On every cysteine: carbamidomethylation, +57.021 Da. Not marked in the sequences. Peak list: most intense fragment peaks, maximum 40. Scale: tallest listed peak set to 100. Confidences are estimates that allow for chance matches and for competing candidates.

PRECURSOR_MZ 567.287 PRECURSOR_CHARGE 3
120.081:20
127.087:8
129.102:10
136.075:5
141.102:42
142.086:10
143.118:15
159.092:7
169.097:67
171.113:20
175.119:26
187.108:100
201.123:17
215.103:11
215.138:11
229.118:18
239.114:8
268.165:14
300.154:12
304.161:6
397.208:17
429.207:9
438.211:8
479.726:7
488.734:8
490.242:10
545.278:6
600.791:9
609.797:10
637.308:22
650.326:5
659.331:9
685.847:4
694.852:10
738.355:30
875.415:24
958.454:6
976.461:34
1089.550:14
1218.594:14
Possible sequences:
1) DVPAVEITHTFWER	99%
Formula: C78H114N20O23
Monoisotopic mass: 1698.8366 Da
Share of listed intensity explained: 95%
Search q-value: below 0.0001
Organism: Homo sapiens
Fragment assignments: 175.119 y(1), 304.161 y(2), 490.242 y(3), 637.308 y(4), 738.355 y(5), 875.415 y(6), 438.211 y(6) 2+, 976.461 y(7), 488.734 y(7) 2+, 1089.550 y(8), 545.278 y(8) 2+, 1218.594 y(9), 609.797 y(9) 2+, 659.331 y(10) 2+, 694.852 y(11) 2+, 215.103 b(2), 429.207 y(6)-H2O 2+, 958.454 y(7)-H2O, 479.726 y(7)-H2O 2+, 600.791 y(9)-H2O 2+, 650.326 y(10)-H2O 2+, 685.847 y(11)-H2O 2+, 187.108 a(2), 141.102 internal-PA-CO, 143.118 internal-AV-CO, 169.097 internal-PA, 171.113 internal-AV, 201.123 internal-VE-CO, 215.138 internal-IT, 229.118 internal-VE, 239.114 internal-TH, 268.165 internal-VPA, 300.154 internal-AVE, 397.208 internal-PAVE, 120.081 immonium F, 159.092 immonium W

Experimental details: Organism: Homo sapiens. Experimental condition: strain: RT-112; material: cultured cells; genotype: HDAC5 overexpression (lentiviral); health: urothelial carcinoma; medium: DMEM GlutaMAX with 10% fetal calf serum. Digest: trypsin. The instrument was Q Exactive, and the fragmentation method was HCD.